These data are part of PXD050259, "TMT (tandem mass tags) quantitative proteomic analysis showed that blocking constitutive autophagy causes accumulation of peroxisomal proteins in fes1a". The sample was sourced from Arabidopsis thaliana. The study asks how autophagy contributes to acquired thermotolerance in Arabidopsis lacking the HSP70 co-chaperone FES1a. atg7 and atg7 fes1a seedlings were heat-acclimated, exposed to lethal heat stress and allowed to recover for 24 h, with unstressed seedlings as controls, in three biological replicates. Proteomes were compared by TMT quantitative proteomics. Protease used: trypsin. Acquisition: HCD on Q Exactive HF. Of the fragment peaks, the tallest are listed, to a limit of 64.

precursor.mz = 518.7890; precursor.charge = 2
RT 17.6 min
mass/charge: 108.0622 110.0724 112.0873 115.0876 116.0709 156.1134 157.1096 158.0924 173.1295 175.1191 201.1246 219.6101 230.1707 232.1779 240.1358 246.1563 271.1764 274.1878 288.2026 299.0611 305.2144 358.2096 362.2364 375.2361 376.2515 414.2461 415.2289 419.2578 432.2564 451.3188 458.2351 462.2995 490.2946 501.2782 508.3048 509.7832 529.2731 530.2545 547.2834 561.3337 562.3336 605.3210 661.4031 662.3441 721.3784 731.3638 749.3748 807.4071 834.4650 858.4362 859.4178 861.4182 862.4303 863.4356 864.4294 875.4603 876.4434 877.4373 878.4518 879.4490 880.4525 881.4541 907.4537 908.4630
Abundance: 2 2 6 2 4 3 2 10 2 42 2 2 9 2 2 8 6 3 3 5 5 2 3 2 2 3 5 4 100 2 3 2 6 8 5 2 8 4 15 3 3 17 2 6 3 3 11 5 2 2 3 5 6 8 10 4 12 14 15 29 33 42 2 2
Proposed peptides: {"[+304.2071]-GGAN[+0.9840]GSLR": "possible", "[+304.2071]-GGAN[+0.9840]GSIR": "unlikely"}
Mass alone cannot separate the I and L versions.
Observed mass: 1035.563 Da
Ion assignments, assuming the first: 432.2564 = y4; 175.1191 = y1; 605.3210 = b4; 547.2834 = y5; 749.3748 = b6; 158.0924 = y1-NH3; 529.2731 = y5-H2O; 662.3441 = b5; 271.1764 = y2-NH3; 112.0873 = immonium R-NH3; 490.2946 = b3; 415.2289 = y4-NH3; 305.2144 = intact tag; 530.2545 = y5-NH3; 419.2578 = b2; 414.2461 = y4-H2O; 731.3638 = b6-H2O; 288.2026 = y2; 362.2364 = b1; 721.3784 = a6; 173.1295 = internal SL-CO; 462.2995 = a3; 201.1246 = internal SL; 358.2096 = y3-NH3; 157.1096 = y1-H2O; 375.2361 = y3; 509.7832 = p-H2O++